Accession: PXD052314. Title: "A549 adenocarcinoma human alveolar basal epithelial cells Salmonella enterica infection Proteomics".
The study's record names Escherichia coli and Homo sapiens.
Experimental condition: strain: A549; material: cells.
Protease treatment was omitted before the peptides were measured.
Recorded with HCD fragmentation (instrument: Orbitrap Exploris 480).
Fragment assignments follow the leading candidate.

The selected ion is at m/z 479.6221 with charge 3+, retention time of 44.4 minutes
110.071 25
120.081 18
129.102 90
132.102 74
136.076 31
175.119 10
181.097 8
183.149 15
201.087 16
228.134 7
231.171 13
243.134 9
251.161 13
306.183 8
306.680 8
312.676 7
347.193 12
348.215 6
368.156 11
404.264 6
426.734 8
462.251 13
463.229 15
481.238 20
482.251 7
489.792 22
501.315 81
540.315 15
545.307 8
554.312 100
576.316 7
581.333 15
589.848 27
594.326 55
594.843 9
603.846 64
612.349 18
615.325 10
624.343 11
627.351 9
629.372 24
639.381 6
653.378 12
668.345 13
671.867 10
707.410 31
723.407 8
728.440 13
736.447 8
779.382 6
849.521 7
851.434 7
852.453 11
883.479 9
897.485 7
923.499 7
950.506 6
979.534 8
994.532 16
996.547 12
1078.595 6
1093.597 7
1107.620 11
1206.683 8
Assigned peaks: imm(H) (110.071) | b(2)²⁺ (129.102) | y(1) (132.102) | y(2) (231.171) | int(LE) (243.134) | b(9)²⁺ (489.792) | b(10)-H2O²⁺ (545.307) | b(10)²⁺ (554.312) | b(11)-H2O²⁺ (594.843) | b(11)²⁺ (603.846) | b(12)²⁺ (653.378) | b(7) (736.447) | b(8) (849.521) | y(9) (996.547) | b(10) (1107.620) | b(11) (1206.683)
Candidates, best first:
  KKALTGHLEEVVL: 99%
Modifications: none; Chemical formula: C65H113N17O19; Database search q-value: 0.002; From protein: Annexin A1 (ANXA1, P04083); Protein's organism: Homo sapiens; Measured neutral mass: 1435.844 Da